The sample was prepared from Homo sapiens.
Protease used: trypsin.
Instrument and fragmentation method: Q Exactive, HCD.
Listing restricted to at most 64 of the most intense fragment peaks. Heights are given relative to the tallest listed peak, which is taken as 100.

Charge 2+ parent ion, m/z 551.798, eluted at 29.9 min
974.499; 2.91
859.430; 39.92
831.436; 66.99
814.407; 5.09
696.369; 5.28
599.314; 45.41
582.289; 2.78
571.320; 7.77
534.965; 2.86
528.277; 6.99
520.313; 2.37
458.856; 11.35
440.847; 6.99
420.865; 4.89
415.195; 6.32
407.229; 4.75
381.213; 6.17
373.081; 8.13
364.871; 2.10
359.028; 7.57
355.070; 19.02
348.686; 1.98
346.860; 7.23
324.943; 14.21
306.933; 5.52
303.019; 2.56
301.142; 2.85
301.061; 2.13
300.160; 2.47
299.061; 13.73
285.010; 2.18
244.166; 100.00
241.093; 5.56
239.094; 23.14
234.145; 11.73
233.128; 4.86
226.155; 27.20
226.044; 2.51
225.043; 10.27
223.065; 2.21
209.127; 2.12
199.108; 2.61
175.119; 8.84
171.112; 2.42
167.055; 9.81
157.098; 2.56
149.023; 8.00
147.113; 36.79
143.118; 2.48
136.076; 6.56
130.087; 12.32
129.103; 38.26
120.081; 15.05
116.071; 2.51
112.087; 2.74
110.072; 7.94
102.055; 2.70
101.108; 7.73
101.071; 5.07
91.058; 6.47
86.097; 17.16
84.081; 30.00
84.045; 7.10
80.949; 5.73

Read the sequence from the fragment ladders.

The neutral mass is 1101.581 Da for the 2+ precursor at m/z 551.798.

With water plus a proton (19.018) as the starting point, the y ladder from the C-terminus reads:
y1 147.113: +128.095 = K
y2 244.166: +97.053 = P
y3 407.229: +163.063 = Y
From the last y ion up to MH+: 695.36 = a stretch that the mass alone does not identify

With a proton (1.007) as the starting point, the b ladder from the N-terminus reads:
b? 415.195: +414.188 = a stretch that the mass alone does not identify
b? 528.277: +113.082 = L/I
b? 599.314: +71.037 = A
b? 696.369: +97.055 = P
b? 859.430: +163.061 = Y
Last b -> MH+ - H2O (whole peptide): 225.15 = a gap that could be K + P

Reading, N- to C-terminus: {414.188}LAPYPK (unresolved stretches are given as masses). L stands for leucine or isoleucine, which have the same mass.

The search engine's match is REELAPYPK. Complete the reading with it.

414.188 Da is REE, whose residues add up to 414.186.
Total: 1101.582 Da calculated, 1101.581 Da from the precursor.

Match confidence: high, 99%
Annotation: 84.045 is immonium E-H2O; 84.081 is immonium K-NH3; 86.097 is immonium L/I; 101.108 is immonium K; 102.055 is immonium E; 112.087 is immonium R-NH3; 129.103 is y_1-H2O; 130.087 is y_1-NH3; 136.076 is immonium Y; 147.113 is y_1; 226.155 is y_2-H2O; 244.166 is y_2; 300.160 is b_5 2+; 348.686 is b_6 2+; 407.229 is y_3; 415.195 is b_3; 528.277 is b_4; 571.320 is a_5; 582.289 is b_5-NH3; 599.314 is b_5; 696.369 is b_6; 831.436 is a_7; 859.430 is b_7